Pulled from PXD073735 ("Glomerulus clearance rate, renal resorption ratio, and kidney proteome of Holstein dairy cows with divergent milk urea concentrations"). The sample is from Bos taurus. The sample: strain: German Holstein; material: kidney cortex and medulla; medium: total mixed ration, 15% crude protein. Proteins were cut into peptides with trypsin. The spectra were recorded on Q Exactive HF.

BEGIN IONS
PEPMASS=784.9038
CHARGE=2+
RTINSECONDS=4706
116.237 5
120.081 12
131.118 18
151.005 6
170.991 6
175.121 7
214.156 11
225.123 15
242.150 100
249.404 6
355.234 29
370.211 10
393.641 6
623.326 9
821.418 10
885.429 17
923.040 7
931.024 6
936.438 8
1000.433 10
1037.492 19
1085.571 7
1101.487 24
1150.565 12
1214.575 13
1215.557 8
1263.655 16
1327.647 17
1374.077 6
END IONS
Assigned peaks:
- 120.08: F immonium
- 175.12: y1+
- 214.16: a2+
- 225.12: b2-NH3+
- 242.15: b2+
- 355.23: b3+
- 623.33: y5+
- 821.42: y7-CH4SO+
- 885.43: y7+
- 936.44: y8-CH4SO+
- 1000.43: y8+
- 1037.49: y9-CH4SO+
- 1101.49: y9+
- 1214.58: y10+
- 1263.66: y11-CH4SO+
- 1327.65: y11+
Leading candidate: LQIITDFDM(ox)TLSR [99%]
PTMs: oxidation on M9
Error: +0.9 ppm
Intensity explained: 75%
Bond coverage: 7 of 12
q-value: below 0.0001
Organism: Bos taurus
Order taken from the database: L1-Q2, F7-D8, M9-S12